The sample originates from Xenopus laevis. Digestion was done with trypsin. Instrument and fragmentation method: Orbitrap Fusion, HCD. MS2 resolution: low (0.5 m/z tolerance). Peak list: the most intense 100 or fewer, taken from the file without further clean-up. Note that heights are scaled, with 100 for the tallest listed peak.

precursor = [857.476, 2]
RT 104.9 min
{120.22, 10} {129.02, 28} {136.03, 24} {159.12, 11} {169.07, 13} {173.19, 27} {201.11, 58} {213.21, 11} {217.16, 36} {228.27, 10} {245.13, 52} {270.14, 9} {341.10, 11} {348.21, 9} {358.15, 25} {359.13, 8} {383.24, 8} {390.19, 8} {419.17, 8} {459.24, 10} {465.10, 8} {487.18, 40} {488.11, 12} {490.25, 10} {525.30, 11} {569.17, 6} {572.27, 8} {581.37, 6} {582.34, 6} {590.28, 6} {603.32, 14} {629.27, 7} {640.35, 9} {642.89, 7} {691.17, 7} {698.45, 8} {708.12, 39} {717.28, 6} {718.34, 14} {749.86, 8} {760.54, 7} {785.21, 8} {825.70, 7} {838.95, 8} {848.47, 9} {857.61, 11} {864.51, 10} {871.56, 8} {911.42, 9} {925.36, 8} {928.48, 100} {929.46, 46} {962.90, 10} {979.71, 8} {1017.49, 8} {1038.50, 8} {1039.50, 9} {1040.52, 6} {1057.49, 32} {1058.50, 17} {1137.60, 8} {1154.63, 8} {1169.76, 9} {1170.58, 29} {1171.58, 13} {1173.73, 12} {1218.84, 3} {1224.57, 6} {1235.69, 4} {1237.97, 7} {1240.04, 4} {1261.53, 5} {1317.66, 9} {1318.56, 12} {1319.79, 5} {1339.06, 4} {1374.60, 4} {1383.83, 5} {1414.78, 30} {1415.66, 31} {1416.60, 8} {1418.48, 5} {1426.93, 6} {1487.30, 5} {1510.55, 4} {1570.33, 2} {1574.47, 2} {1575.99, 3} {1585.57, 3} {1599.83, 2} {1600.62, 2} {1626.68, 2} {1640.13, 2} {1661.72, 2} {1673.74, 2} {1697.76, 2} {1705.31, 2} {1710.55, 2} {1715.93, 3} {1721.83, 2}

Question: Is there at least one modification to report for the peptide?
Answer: No.

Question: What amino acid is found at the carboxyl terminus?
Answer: Lysine, written K.

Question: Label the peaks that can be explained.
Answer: y3 348.21, y4 419.17, y5 490.25, y6 603.32, y7 718.34, y9 928.48, y10 1057.49, y11 1170.58, y12 1317.66, y13 1414.78, y13 2+ 708.12, b2 201.11, b11 1224.57, y1-H2O 129.02, y2-NH3 217.16, y9-NH3 911.42, y10-H2O 1039.50, b6-NH3 640.35, a2 173.19, p-H2O 2+ 848.47, immonium F 120.22, y9 isotope 929.46, y10 isotope 1058.50, y11 isotope 1171.58, y13 isotope 1415.66

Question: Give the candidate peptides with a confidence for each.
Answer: SLVPFLEPLDLAANSK
Est. probability: 99%

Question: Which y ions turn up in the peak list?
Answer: y3, y4, y5, y6, y7, y9, y10, y11, y12 and y13.

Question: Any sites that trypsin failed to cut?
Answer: Missed sites: 0.

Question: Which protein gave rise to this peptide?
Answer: Protein Mdm4 (mdm4, Q7ZYI3), residues 378 to 393; it is shared, with other genes numbering 2.